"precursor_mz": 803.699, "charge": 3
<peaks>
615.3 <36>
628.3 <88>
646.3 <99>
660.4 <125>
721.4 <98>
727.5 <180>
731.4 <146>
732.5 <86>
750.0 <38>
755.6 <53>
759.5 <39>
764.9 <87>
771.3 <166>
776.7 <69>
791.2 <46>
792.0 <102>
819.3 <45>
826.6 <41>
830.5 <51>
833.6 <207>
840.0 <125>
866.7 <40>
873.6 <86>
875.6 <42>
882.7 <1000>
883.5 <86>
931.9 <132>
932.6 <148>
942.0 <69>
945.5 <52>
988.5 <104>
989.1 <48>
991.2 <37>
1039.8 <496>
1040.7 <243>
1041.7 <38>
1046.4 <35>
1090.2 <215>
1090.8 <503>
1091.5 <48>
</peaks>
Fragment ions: 882.7 y16++, 833.6 y16-H3PO4++ or y15++, 727.5 y14-H3PO4++, 771.3 p-H3PO4+++, 731.4 y7, 931.9 y17++, 660.4 y6, 840.0 b16++, 988.5 y18++, 646.3 b7, 628.3 b7-H2O, 732.5 y7 isotope, 873.6 y16-H2O++, 945.5 y9, 830.5 y8, 791.2 b16-H3PO4++, 826.6 b17-H3PO4++
Best candidate: GSSSDIVPDRS(+79.97)PADDVAPVTDTK
Estimated probability: 0.99
Elemental formula: C96H158N27O43P
Theoretical neutral mass: 2408.0744 Da
Backbone bonds with an ion: 7 of 22
Precursor neutral mass: 2408.075 Da
Stretches of unproven order: G1-D5, P8-D14, P18-K23

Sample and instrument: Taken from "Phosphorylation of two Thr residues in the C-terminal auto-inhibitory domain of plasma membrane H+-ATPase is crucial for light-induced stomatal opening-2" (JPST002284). Biological source: Arabidopsis thaliana. Phosphoproteome analysis of Arabidopsis guard cell protoplasts from wild type and phot1-5 phot2-1 mutant, kept under red light with or without a blue light pulse. The aim is to find which H+-ATPase sites are phosphorylated in response to blue light in a phototropin-dependent way. Sample conditions: material: guard cell protoplasts; extract: phosphopeptide enrichment (HAMMOC titania). Proteolytic enzyme: trypsin. Instrument = LTQ Orbitrap. Fragment masses are of low resolution, good to about 0.5 m/z.